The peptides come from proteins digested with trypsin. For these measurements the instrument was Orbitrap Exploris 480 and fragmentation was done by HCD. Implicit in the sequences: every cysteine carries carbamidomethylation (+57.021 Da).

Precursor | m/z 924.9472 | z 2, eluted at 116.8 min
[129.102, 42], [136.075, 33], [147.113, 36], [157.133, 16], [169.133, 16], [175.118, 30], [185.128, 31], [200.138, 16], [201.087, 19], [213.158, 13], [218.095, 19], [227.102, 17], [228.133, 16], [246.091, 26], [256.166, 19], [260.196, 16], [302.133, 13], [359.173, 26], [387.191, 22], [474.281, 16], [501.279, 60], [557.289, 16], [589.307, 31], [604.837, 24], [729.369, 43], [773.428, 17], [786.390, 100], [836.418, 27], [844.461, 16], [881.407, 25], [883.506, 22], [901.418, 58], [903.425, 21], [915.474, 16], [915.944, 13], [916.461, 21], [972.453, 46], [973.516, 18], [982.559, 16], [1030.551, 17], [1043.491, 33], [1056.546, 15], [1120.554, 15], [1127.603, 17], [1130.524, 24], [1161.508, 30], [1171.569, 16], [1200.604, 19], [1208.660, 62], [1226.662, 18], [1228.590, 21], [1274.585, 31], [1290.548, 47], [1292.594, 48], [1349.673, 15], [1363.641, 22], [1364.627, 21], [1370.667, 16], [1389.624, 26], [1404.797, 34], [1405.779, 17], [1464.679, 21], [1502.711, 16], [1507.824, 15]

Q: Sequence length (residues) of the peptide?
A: Length: 17 residues.

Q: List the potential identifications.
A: ALAETAGDM[+15.9949]EAAIDWLR (very strong, 99%)

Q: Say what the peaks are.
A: 157.133 [a2], 175.118 [y1], 185.128 [b2], 256.166 [b3], 302.133 [int. AET], 474.281 [y3], 557.289 [b6], 589.307 [y4], 773.428 [y6], 844.461 [y7], 915.944 [parent-H2O²⁺], 973.516 [y8], 1056.546 [y9-CH4SO], 1120.554 [y9], 1171.569 [y10-CH4SO], 1228.590 [y11-CH4SO], 1274.585 [y11-H2O], 1292.594 [y11], 1363.641 [y12], 1464.679 [y13]

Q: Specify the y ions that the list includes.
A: y1, y3, y4, y6, y7, y8, y9, y11, y12 and y13.

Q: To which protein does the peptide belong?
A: Elongation factor Ts (tsf, Q1MH53, Rhizobium johnstonii), residues 26 to 42 (not unique: other genes encoding it, 1).